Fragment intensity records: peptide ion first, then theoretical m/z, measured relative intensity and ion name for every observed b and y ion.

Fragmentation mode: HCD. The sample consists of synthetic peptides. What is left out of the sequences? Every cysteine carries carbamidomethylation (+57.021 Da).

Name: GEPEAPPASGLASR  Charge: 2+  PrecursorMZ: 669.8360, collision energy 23
187.071 [1] "b2+"
284.124 [1] "b3+"
413.167 [2] "b4+"
428.238 [15] "y9++"
463.756 [2] "y10++"
484.204 [27] "b5+"
503.294 [1] "y5+"
576.804 [100] "y12++"
581.257 [1] "b6+"
590.326 [1] "y6+"
758.416 [3] "y8+"
855.468 [42] "y9+"
926.505 [7] "y10+"
1055.548 [1] "y11+"
1152.601 [2] "y12+"

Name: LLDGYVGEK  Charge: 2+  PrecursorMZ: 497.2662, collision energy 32
147.113 [15] "y1+"
227.175 [19] "b2+"
276.155 [5] "y2+"
333.177 [44] "y3+"
342.202 [3] "b3+"
432.245 [23] "y4+"
595.309 [6] "y5+"
652.330 [26] "y6+"
767.357 [100] "y7+"
880.441 [30] "y8+"

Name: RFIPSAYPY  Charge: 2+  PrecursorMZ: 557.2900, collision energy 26
182.081 [10] "y1+"
279.134 [100] "y2+"
336.695 [1] "b6++"
417.261 [3] "b3+"
418.227 [1] "b7++"
442.197 [5] "y3+"
466.753 [1] "b8++"
601.346 [1] "b5+"
672.383 [18] "b6+"
697.319 [1] "y6+"
835.446 [93] "b7+"

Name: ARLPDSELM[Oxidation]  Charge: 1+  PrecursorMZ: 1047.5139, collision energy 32
166.053 [1] "y1+"
228.146 [13] "b2+"
279.137 [2] "y2+"
341.230 [15] "b3+"
438.282 [1] "b4+"
495.212 [1] "y4+"
553.309 [100] "b5+"
640.341 [5] "b6+"
707.292 [11] "y6+"
769.384 [32] "b7+"
820.376 [3] "y7+"
882.468 [23] "b8+"

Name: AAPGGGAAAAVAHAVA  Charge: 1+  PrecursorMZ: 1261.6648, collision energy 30
397.219 [24] "y4+"
411.199 [18] "b6+"
468.257 [17] "y5+"
482.236 [30] "b7+"
553.273 [44] "b8+"
567.325 [16] "y6+"
624.310 [36] "b9+"
638.362 [13] "y7+"
695.347 [45] "b10+"
709.399 [12] "y8+"
780.436 [7] "y9+"
794.416 [56] "b11+"
851.473 [5] "y10+"
865.453 [43] "b12+"
1002.512 [77] "b13+"
1073.549 [100] "b14+"
1119.591 [75] "y14+"
1172.617 [79] "b15+"
1190.628 [5] "y15+"

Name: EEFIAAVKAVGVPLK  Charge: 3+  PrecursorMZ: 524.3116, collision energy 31
147.113 [8] "y1+"
259.092 [7] "b2+"
260.197 [3] "y2+"
357.250 [28] "y3+"
406.161 [2] "b3+"
406.274 [12] "y8++"
455.808 [7] "y9++"
456.318 [5] "y4+"
491.326 [19] "y10++"
513.340 [13] "y5+"
526.845 [100] "y11++"
583.387 [30] "y12++"
612.408 [9] "y6+"
656.921 [31] "y13++"
661.319 [1] "b6+"
683.445 [20] "y7+"
721.443 [2] "y14++"
811.540 [11] "y8+"
910.608 [3] "y9+"
981.646 [2] "y10+"
1052.683 [4] "y11+"

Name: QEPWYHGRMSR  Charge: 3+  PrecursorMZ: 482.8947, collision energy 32
175.119 [5] "y1+"
258.108 [5] "b2+"
262.151 [1] "y2+"
303.661 [3] "y5++"
372.190 [10] "y6++"
393.191 [1] "y3+"
453.722 [26] "y7++"
546.761 [31] "y8++"
595.288 [100] "y9++"
606.314 [2] "y5+"
659.809 [3] "y10++"
743.373 [1] "y6+"
906.436 [1] "y7+"

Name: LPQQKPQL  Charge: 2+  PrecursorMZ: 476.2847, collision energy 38
132.102 [6] "y1+"
211.144 [9] "b2+"
260.160 [8] "y2+"
298.182 [1] "b5++"
339.203 [5] "b3+"
346.708 [1] "b6++"
357.213 [100] "y3+"
410.737 [2] "b7++"
419.743 [58] "y7++"
467.261 [3] "b4+"
485.308 [24] "y4+"
595.356 [8] "b5+"
613.367 [15] "y5+"
692.409 [1] "b6+"
741.425 [13] "y6+"
820.468 [1] "b7+"
838.478 [4] "y7+"

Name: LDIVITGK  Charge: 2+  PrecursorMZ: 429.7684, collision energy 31
147.113 [17] "y1+"
204.134 [36] "y2+"
229.118 [71] "b2+"
305.182 [100] "y3+"
315.713 [4] "y6++"
342.202 [19] "b3+"
418.266 [82] "y4+"
441.271 [9] "b4+"
517.334 [83] "y5+"
630.419 [88] "y6+"
745.445 [82] "y7+"

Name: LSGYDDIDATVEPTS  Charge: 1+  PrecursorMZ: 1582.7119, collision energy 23
304.150 [6] "y3+"
433.193 [3] "y4+"
651.262 [5] "b6+"
704.346 [6] "y7+"
764.346 [9] "b7+"
879.373 [10] "b8+"
950.410 [19] "b9+"
1051.458 [23] "b10+"
1150.526 [34] "b11+"
1162.511 [3] "y11+"
1279.569 [100] "b12+"
1382.596 [3] "y13+"
1477.669 [5] "b14+"

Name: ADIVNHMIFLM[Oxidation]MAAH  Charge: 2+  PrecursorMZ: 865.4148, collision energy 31
156.077 [100] "y1+"
227.114 [21] "y2+"
298.151 [13] "y3+"
300.155 [19] "b3+"
429.191 [7] "y4+"
609.285 [8] "y10++"
650.326 [16] "b6+"
666.307 [9] "y11++"
772.383 [13] "y13++"
781.366 [14] "b7+"
836.379 [7] "y7+"
894.450 [15] "b8+"
949.463 [9] "y8+"
1041.519 [13] "b9+"
1154.603 [9] "b10+"